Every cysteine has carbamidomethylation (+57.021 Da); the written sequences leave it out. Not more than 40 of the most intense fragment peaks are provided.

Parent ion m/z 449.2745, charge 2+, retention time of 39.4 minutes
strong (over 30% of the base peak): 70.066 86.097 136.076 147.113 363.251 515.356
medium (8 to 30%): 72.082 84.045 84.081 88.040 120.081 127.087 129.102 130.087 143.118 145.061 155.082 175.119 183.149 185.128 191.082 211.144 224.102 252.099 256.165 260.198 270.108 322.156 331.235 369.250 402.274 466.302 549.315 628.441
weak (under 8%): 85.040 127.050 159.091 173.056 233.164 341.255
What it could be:
1. DGPLLAALK 99%
Mods: none; Molecular formula: C41H72N10O12; Theoretical neutral mass: 896.5331 Da; Error: +1.5 ppm; Bonds covered: 7 of 8; Taxon: Homo sapiens; Neutral mass: 896.534 Da; Order not shown by the fragments: D1-G2
Annotation: 70.066 = imm(P); 86.097 = imm(L/I); 515.356 = y5; 363.251 = y7++; 147.113 = y1; 183.149 = int. PL-CO; 129.102 = y1-H2O; 402.274 = y4; 256.165 = int. LAA; 628.441 = y6; 211.144 = int. PL; 84.081 = imm(K-NH3); 130.087 = y1-NH3; 252.099 = b3-H2O; 88.040 = a1; 145.061 = a2; 270.108 = b3; 331.235 = y3; 369.250 = int. LLAA; 155.082 = int. GP; 260.198 = y2; 127.087 = int. GP-CO; 466.302 = int. PLLAA; 185.128 = int. LA; 173.056 = b2

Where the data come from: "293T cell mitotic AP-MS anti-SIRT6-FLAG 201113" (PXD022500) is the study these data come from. The sample was sourced from Homo sapiens. The sample: strain: HEK293T; material: cells; treatment: paclitaxel (mitotic arrest); time: mitosis; medium: DMEM with 10% fetal bovine serum; extract: anti-FLAG immunoprecipitation, in-gel digest. Proteins were subjected to digestion with trypsin. The instrument was Q Exactive HF, and the fragmentation method was HCD.